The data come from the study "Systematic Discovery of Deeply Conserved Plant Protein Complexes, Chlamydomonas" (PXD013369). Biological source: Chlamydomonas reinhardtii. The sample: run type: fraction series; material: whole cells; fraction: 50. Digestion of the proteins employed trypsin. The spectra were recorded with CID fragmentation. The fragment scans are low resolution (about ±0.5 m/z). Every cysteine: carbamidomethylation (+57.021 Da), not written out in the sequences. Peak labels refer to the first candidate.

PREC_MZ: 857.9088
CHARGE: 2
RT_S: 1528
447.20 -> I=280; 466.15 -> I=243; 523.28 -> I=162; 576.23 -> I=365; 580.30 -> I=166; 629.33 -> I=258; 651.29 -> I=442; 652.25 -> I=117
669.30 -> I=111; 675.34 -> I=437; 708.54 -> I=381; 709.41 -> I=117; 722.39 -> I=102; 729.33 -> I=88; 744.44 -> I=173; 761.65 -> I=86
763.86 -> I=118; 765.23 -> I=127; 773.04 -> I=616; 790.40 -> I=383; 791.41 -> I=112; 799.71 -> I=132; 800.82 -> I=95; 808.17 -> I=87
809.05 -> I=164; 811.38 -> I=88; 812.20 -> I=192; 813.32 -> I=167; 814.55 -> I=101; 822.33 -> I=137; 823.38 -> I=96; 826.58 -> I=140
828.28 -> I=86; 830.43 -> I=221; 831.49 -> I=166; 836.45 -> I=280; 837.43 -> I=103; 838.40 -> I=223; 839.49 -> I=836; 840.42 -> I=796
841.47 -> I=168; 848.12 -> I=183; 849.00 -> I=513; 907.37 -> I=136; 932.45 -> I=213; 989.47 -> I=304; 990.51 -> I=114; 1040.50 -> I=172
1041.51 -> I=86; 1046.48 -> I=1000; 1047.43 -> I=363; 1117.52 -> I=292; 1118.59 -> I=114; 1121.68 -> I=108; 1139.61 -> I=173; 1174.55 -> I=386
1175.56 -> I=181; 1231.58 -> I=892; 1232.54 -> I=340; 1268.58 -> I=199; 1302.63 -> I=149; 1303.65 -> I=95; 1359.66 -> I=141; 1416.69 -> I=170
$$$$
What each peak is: 447.20 y5 | 576.23 y6 +E | 675.34 y7 +V | 790.40 y8 +D | 932.45 y10 +AA | 989.47 y11 +G | 1046.48 y12 +G | 1117.52 y13 +A | 1174.55 y14 +G | 1231.58 y15 +G | 1302.63 y16 +A | 1359.66 y17 +G | 1416.69 y18 +G | 744.44 y19^2+ +A | 773.04 y20^2+ +G | 669.30 b10 | 1040.50 b15 | 1139.61 b16 +V | 1268.58 b17 +E | 466.15 b7-H2O | 523.28 b8-H2O | 580.30 b9-H2O | 651.29 b10-H2O | 836.45 b13-H2O | 907.37 b14-H2O | 849.00 prec-H2O^2+ | 652.25 b10-H2O M+1 | 791.41 y8 M+1 | 837.43 b13-H2O M+1 | 990.51 y11 M+1 | 1041.51 b15 M+1 | 1047.43 y12 M+1 | 1118.59 y13 M+1 | 1175.56 y14 M+1 | 1232.54 y15 M+1 | 1303.65 y16 M+1
First choice: GLGAGGAGGAGGAADVEGGTGR (0.99)
Modified residues: none
Precursor mass error: +0.0 ppm
Backbone bonds with an ion: 15 of 21
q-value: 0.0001
Taxon: Chlamydomonas reinhardtii
Order not shown by the fragments: G1-L2, G18-R22